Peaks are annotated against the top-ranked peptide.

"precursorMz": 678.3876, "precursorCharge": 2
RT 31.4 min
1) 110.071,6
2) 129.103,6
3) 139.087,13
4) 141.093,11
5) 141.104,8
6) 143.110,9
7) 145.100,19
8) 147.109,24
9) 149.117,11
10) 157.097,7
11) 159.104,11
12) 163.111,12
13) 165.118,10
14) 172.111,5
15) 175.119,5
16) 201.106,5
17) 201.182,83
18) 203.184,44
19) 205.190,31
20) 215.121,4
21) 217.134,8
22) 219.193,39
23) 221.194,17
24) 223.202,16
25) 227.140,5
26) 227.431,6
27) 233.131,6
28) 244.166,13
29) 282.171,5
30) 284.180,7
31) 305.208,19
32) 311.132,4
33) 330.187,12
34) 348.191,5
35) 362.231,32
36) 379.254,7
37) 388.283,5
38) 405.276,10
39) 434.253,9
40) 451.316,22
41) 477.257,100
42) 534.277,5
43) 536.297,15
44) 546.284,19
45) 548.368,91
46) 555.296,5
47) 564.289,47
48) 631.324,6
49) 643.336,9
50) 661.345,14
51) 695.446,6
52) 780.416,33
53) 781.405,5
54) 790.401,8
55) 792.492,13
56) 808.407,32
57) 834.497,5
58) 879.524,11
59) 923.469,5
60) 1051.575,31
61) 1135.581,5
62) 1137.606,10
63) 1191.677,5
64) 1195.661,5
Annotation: y1 +K[+304.2054] = 451.316, y2 +P = 548.368, y3 +F = 695.446, y4 +P = 792.492, y5 +S = 879.524, b1 +[+304.2054]-G = 362.231, b2 +D = 477.257, b3 +S = 564.289, b4 +P = 661.345, b5 +F = 808.407, b3-H2O = 546.284, b4-H2O = 643.336, b5-H2O = 790.401, a3 = 536.297, a5 = 780.416, intact tag = 305.208
Interpretation: [+304.2054]-GDSPFPK[+304.2054] (prob. 99%)
Molecular formula: C48[13C]14H98N14[15N]2O17 | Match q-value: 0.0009 | Neutral mass: 1354.761 Da | Residues the ladder does not order: none

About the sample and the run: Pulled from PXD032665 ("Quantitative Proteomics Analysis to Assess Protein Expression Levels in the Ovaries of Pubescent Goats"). The sample derives from Capra hircus. Experimental condition: strain: Anhui white goat; material: ovary; itraq mix: prepubertal and pubertal ovaries. Proteolysis: trypsin. The data come from Q Exactive HF.